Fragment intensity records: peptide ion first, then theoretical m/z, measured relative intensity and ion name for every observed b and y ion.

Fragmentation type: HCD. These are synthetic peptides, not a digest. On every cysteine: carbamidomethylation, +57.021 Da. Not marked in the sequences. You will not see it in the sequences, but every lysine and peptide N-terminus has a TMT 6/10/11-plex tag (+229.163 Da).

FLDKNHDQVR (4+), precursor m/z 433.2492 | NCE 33
768.375, 1 (y6)
677.375, 3 (y9^2+)
664.872, 2 (b7^2+)
654.332, 6 (y5)
620.833, 2 (y8^2+)
607.358, 3 (b6^2+)
605.350, 27 (b3)
563.320, 3 (y7^2+)
538.829, 100 (b5^2+)
519.293, 11 (b9^3+)
517.273, 69 (y4)
490.323, 37 (b2)
486.270, 8 (b8^3+)
481.807, 35 (b4^2+)
443.584, 32 (b7^3+)
405.241, 10 (b6^3+)
402.246, 53 (y3)
384.691, 4 (y6^2+)
377.239, 13 (b1)
375.882, 20 (y7^3+)
327.670, 37 (y5^2+)
274.187, 10 (y2)
175.119, 22 (y1)

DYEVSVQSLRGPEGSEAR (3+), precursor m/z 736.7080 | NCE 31
1017.503, 20 (b17^2+)
981.984, 100 (b16^2+)
932.463, 20 (y17^2+)
922.472, 10 (b6)
917.463, 10 (b15^2+)
850.932, 5 (y16^2+)
845.436, 25 (b13^2+)
823.404, 10 (b5)
802.369, 25 (y8)
786.410, 15 (y15^2+)
745.348, 5 (y7)
732.388, 5 (b11^2+)
703.878, 25 (b10^2+)
637.303, 15 (b3)
519.252, 15 (y5)
345.197, 10 (b1)
246.156, 75 (y2)
175.119, 20 (y1)

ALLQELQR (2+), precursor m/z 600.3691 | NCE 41
899.531, 24 (y7)
897.561, 13 (b6)
786.447, 23 (y6)
784.477, 89 (b5)
673.363, 14 (y5)
655.434, 75 (b4)
545.304, 9 (y4)
527.375, 86 (b3)
416.262, 44 (y3)
414.291, 100 (b2)
303.178, 12 (y2)
301.207, 74 (b1)
175.119, 96 (y1)

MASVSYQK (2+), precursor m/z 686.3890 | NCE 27
1011.567, 69 (y7)
996.502, 30 (b7)
940.530, 48 (y6)
868.444, 28 (b6)
853.498, 23 (y5)
754.430, 100 (y4)
705.380, 32 (b5)
667.398, 37 (y3)
618.348, 66 (b4)
519.280, 65 (b3)
504.334, 44 (y2)
432.248, 71 (b2)
376.276, 81 (y1)
361.211, 95 (b1)

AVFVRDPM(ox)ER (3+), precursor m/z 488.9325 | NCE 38
663.277, 2 (y5)
646.413, 5 (b4)
645.839, 2 (b9^2+)
581.318, 3 (b8^2+)
548.250, 15 (y4)
547.344, 28 (b3)
507.800, 6 (b7^2+)
459.274, 100 (b6^2+)
401.760, 13 (b5^2+)
400.276, 23 (b2)
304.162, 6 (y2)
301.207, 8 (b1)
274.628, 2 (y4^2+)
175.119, 28 (y1)

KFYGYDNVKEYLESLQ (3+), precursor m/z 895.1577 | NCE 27
1451.794, 5 (y10)
1269.198, 29 (b15^2+)
1238.683, 5 (y8)
1232.672, 2 (b6)
1212.656, 27 (b14^2+)
1169.140, 33 (b13^2+)
1104.619, 29 (b12^2+)
1048.077, 25 (b11^2+)
966.545, 18 (b10^2+)
902.024, 25 (b9^2+)
897.560, 2 (b3)
881.425, 4 (y7)
752.383, 4 (y6)
723.395, 20 (b8^2+)
673.861, 13 (b7^2+)
616.839, 67 (b6^2+)
589.319, 7 (y5)
587.428, 4 (b1)
559.326, 9 (b5^2+)
477.794, 4 (b4^2+)
476.235, 13 (y4)
449.284, 11 (b3^2+)
367.752, 4 (b2^2+)
347.193, 15 (y3)
294.218, 4 (b1^2+)
260.160, 35 (y2)
147.076, 100 (y1)

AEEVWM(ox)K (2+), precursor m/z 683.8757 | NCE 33
1066.544, 6 (y6)
991.476, 6 (b6)
937.501, 6 (y5)
844.440, 31 (b5)
808.459, 9 (y4)
709.390, 23 (y3)
658.361, 100 (b4)
559.292, 91 (b3)
523.311, 15 (y2)
430.250, 52 (b2)
376.276, 53 (y1)
301.207, 45 (b1)

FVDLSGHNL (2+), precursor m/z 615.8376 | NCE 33
985.530, 9 (b7)
848.472, 100 (b6)
791.450, 27 (b5)
755.368, 1 (y7)
704.418, 16 (b4)
640.341, 8 (y6)
591.334, 55 (b3)
550.290, 70 (b8^2+)
527.257, 4 (y5)
493.269, 66 (b7^2+)
476.307, 7 (b2)
440.225, 5 (y4)
383.204, 17 (y3)
377.239, 10 (b1)
246.145, 14 (y2)
132.102, 2 (y1)

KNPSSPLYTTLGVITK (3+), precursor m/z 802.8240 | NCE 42
1446.836, 2 (b9)
1345.788, 2 (b8)
1224.740, 3 (y9)
1182.725, 8 (b7)
1069.641, 1 (b6)
1061.677, 7 (y8)
972.588, 22 (b5)
960.629, 9 (y7)
885.556, 11 (b4)
859.581, 15 (y6)
798.524, 2 (b3)
774.445, 6 (b10^2+)
746.497, 57 (y5)
723.922, 14 (b9^2+)
701.471, 30 (b2)
689.476, 14 (y4)
673.398, 36 (b8^2+)
591.866, 98 (b7^2+)
590.407, 57 (y3)
587.428, 20 (b1)
535.324, 13 (b6^2+)
486.798, 100 (b5^2+)
477.323, 80 (y2)
443.282, 44 (b4^2+)
430.294, 3 (y6^2+)
399.766, 7 (b3^2+)
376.276, 57 (y1)
351.239, 27 (b2^2+)
294.218, 4 (b1^2+)

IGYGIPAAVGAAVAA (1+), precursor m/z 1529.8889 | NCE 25
1440.841, 25 (b14)
1369.804, 45 (b13)
1270.736, 30 (b12)
1199.699, 24 (b11)
1187.642, 8 (y14)
1130.620, 1 (y13)
1128.661, 10 (b10)
1071.640, 52 (b9)
972.572, 30 (b8)
967.557, 2 (y12)
901.534, 17 (b7)
830.497, 2 (b6)
797.452, 31 (y10)
733.445, 100 (b5)
629.362, 1 (y8)
620.361, 12 (b4)
563.339, 9 (b3)
558.325, 2 (y7)
400.276, 3 (b2)
343.254, 5 (b1)

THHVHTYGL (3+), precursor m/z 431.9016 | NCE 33
704.404, 100 (b4)
605.336, 86 (b3)
590.293, 4 (y5)
581.801, 38 (b8^2+)
553.291, 8 (b7^2+)
471.759, 44 (b6^2+)
468.277, 69 (b2)
421.235, 100 (b5^2+)
352.706, 17 (b4^2+)
352.187, 6 (y3)
345.184, 12 (y6^2+)
331.218, 19 (b1)
303.172, 51 (b3^2+)
234.642, 4 (b2^2+)
189.123, 46 (y2)
132.102, 58 (y1)

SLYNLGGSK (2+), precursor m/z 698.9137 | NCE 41
1080.625, 7 (y8)
967.541, 33 (y7)
934.520, 8 (b7)
877.498, 7 (b6)
820.477, 24 (b5)
804.478, 34 (y6)
707.393, 86 (b4)
690.435, 38 (y5)
593.350, 45 (b3)
577.351, 91 (y4)
520.329, 26 (y3)
463.308, 17 (y2)
430.286, 77 (b2)
376.276, 31 (y1)
317.202, 100 (b1)